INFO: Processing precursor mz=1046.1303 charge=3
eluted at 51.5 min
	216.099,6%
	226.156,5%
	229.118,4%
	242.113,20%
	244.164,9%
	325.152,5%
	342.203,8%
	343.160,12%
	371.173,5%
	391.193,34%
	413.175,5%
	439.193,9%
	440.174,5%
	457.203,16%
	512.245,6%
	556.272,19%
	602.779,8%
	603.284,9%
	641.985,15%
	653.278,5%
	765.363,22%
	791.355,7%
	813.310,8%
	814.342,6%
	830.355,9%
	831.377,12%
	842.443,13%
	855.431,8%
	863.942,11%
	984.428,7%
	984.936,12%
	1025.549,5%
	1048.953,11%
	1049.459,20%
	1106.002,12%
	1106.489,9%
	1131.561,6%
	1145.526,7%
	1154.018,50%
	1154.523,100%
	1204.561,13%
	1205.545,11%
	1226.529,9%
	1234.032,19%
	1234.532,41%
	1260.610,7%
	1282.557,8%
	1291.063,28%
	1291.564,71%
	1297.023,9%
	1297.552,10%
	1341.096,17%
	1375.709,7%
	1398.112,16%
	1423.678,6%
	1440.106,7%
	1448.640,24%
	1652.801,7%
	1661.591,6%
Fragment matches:
391.193 y3+
791.355 y6+
1204.561 y10+
602.779 y10++
765.363 y13++
984.428 y16++
1048.953 y17++
1154.018 y19++
1234.032 y20++
1291.063 y21++
242.113 b2+
343.160 b3+
457.203 b4+
556.272 b5+
830.355 b7+
1282.557 y21-NH3++
325.152 b3-H2O+
439.193 b4-H2O+
440.174 b4-NH3+
653.278 b6-NH3+
813.310 b7-NH3+
371.173 int C(cam)PI
603.284 y10++ 13C
984.936 y16++ 13C
1049.459 y17++ 13C
1154.523 y19++ 13C
1234.532 y20++ 13C
1291.564 y21++ 13C
Candidate: (+26)-TNTNVNC(cam)PIEC(cam)FMPLDVQADREDSRE
Confidence: 40%

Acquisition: The specimen is from Canis lupus lupus. Experimental condition: material: periodontal ligament stem cells. The sample was digested using trypsin. Acquisition instrument: Q Exactive.